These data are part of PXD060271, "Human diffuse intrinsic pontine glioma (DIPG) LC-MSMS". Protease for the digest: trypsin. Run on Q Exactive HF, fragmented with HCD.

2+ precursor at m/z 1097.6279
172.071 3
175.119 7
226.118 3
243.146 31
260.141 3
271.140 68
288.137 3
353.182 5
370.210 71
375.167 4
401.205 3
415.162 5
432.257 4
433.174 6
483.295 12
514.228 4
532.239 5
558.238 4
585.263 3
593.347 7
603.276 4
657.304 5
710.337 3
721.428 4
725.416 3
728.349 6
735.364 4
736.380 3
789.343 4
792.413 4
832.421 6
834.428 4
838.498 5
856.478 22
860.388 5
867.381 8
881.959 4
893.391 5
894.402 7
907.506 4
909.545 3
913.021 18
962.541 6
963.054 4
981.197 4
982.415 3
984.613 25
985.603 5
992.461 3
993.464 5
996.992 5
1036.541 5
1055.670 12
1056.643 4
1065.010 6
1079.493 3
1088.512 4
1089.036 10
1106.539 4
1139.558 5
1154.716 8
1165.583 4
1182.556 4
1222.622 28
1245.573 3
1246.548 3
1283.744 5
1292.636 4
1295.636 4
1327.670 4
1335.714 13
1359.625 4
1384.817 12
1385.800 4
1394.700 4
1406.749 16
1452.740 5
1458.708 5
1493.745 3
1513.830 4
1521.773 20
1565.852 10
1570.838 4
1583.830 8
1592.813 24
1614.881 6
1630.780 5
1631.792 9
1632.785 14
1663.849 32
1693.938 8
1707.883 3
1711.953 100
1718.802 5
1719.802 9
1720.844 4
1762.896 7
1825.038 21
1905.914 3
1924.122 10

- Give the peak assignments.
  984.61	y9
1154.72	y11 +VA
1283.74	y12 +E
1384.82	y13 +T
1513.83	y14 +E
1614.88	y15 +T
1711.95	y16 +P
856.48	y16++
1825.04	y17 +L
913.02	y17++
1924.12	y18 +V
962.54	y18++
172.07	b1 +[+57.0215]-N
271.14	b2 +V
370.21	b3 +V
483.30	b4 +L
1693.94	y16-H2O
353.18	b3-NH3
792.41	b7-H2O
243.15	a2
401.21	internal-TEVA
558.24	internal-PTETE

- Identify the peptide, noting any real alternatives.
  1. [+57.0215]-NVVLPTETEVAPAKDVTLLK	0.85
2. anything else	0.15

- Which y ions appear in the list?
  y9, y11, y12, y13, y14, y15, y16, y17 and y18.